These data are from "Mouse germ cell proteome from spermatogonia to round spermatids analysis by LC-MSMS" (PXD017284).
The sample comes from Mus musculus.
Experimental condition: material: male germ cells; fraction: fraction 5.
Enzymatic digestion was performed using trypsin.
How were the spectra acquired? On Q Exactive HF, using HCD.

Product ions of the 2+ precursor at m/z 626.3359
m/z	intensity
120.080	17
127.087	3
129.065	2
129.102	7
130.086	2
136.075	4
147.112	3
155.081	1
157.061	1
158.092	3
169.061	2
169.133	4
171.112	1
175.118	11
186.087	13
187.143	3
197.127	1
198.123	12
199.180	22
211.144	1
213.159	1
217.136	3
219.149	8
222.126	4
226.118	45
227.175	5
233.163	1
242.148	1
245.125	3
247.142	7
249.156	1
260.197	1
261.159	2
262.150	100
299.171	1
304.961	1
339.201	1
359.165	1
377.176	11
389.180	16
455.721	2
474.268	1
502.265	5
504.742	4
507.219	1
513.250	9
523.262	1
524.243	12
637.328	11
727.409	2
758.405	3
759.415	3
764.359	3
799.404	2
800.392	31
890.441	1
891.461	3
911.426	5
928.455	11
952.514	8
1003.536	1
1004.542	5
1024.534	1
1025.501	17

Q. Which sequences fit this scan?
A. ILPQYIFN[Deamidated]SR
Reliability: high

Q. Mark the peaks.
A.
120.080: Imm-F
136.075: Imm-Y
158.092: y1-17
175.118: y1
198.123: internal PQ-28
199.180: a2
211.144: internal LP
226.118: internal PQ
227.175: b2
233.163: internal IF-28
245.125: y2-17
261.159: internal IF
262.150: y2
339.201: internal LPQ
359.165: y3-18
377.176: y3
389.180: internal PQY
455.721: y7-18(2+)
502.265: internal LPQY
504.742: y8-17(2+)
507.219: y4-17
513.250: y8(2+)
524.243: y4
637.328: y5
764.359: internal PQYIFN[Deamidated]
800.392: y6
911.426: y7-17
928.455: y7
1025.501: y8